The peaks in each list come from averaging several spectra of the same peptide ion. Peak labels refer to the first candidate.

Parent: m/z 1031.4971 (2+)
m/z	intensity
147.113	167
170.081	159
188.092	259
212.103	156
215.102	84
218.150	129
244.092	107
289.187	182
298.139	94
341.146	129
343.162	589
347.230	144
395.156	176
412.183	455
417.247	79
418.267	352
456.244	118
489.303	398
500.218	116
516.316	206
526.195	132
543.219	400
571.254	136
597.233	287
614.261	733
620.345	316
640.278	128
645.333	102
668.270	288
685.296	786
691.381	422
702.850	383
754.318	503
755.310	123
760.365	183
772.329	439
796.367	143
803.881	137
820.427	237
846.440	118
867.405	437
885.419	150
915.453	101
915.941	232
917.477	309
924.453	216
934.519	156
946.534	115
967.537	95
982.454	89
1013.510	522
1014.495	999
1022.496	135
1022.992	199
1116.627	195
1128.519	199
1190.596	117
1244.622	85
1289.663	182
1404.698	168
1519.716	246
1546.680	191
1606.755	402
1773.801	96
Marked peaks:
b3: 343.162
y15: 1606.755
y13^2+: 702.850
y14: 1519.716
y17-17^2+: 915.941
y17^2+: 924.453
y5: 516.316
parent-17^2+: 1022.992
b14: 1546.680
y14^2+: 760.365
y12: 1289.663
y3: 289.187
y13: 1404.698
y1: 147.113
y15^2+: 803.881
parent-18^2+: 1022.496
y2: 218.150
b4: 456.244
y11: 1190.596
y12^2+: 645.333
y17-18^2+: 915.453
b16: 1773.801
b2: 215.102
y4: 417.247
Top candidate: VDQLSN[Deamidated]DVNAMRSDVQAAK (confidence 99%)
Modifications: deamidation on N6
Formula: C83H140N26O33S
Calculated mass: 2060.9797 Da
Explained intensity: 30%
Bond coverage: 12 of 18
Source protein: Major outer membrane lipoprotein Lpp (lpp, P69776)
Location: 41-59

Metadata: Sample species: Escherichia coli. Ion dissociation was performed by HCD.